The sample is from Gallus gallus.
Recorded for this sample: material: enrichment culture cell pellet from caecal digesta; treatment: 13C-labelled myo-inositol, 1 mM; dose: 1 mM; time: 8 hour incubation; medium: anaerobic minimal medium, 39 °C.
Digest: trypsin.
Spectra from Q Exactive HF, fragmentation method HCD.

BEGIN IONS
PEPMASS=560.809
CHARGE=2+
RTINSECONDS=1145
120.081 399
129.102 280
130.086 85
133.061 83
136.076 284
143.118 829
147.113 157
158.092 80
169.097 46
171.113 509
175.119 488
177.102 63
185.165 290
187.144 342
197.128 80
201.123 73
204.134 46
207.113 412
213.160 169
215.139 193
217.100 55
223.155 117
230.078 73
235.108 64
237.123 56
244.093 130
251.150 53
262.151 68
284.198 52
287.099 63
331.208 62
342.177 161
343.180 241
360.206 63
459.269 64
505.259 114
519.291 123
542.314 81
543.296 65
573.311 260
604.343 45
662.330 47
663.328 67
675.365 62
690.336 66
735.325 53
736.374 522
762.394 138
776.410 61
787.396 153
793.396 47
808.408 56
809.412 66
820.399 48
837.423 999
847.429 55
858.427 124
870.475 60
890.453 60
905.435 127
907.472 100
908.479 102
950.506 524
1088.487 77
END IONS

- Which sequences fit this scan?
  AVITYNQGVR
Probability correct: 99%

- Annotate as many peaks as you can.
  imm Y = 136.076, a2 = 143.118, y1-NH3 = 158.092, b2 = 171.113, y1 = 175.119, VI-CO internal = 185.165, IT-CO internal = 187.144, IT-H2O internal = 197.128, VI internal = 213.160, IT internal = 215.139, b3 = 284.198, y3 = 331.208, y4 = 459.269, y5 = 573.311, y6 = 736.374, y7-NH3 = 820.399, y7 = 837.423, b8 = 847.429, y8 = 950.506

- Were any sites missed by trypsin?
  No site was missed.

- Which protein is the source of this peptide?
  Acetyl-coenzyme A synthetase (ACSS1A, F1NLR1), residues 192 to 201.